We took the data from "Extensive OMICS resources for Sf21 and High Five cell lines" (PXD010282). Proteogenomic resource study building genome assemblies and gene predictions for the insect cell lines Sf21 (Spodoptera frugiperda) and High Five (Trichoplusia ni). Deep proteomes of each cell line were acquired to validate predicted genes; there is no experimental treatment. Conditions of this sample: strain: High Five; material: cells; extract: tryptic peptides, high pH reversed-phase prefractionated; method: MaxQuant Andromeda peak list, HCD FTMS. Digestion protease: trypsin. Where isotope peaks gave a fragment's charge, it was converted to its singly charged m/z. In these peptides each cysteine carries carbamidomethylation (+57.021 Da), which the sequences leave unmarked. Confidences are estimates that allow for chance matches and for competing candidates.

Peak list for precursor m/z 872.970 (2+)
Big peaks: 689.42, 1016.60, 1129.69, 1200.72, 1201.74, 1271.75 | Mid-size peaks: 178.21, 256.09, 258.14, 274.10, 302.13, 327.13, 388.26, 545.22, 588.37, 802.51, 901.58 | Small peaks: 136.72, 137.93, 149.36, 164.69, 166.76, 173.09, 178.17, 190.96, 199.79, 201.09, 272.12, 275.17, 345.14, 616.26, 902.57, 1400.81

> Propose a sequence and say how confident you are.
GDTAEAALDVITSLLQK
Match probability: 0.99
Also possible: none in contention

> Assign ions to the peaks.
m/z 275.17: y2 +QK
m/z 388.26: y3 +L
m/z 588.37: y5 +SL
m/z 689.42: y6 +T
m/z 802.51: y7 +I
m/z 901.58: y8 +V
m/z 1016.60: y9 +D
m/z 1129.69: y10 +L
m/z 1200.72: y11 +A
m/z 1271.75: y12 +A
m/z 1400.81: y13 +E
m/z 274.10: b3 +GDT
m/z 345.14: b4 +A
m/z 545.22: b6 +EA
m/z 616.26: b7 +A
m/z 258.14: y2-NH3
m/z 256.09: b3-H2O
m/z 327.13: b4-H2O
m/z 173.09: internal-TA
m/z 201.09: internal-AE
m/z 272.12: internal-AEA
m/z 302.13: internal-TAE

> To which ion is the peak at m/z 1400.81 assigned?
At m/z 1400.81 the ion is y13, which denotes the last 13 residues (EAALDVITSLLQK), charge 1+.

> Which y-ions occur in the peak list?
y2, y3, y5, y6, y7, y8, y9, y10, y11, y12 and y13.

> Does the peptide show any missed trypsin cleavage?
Count: 0.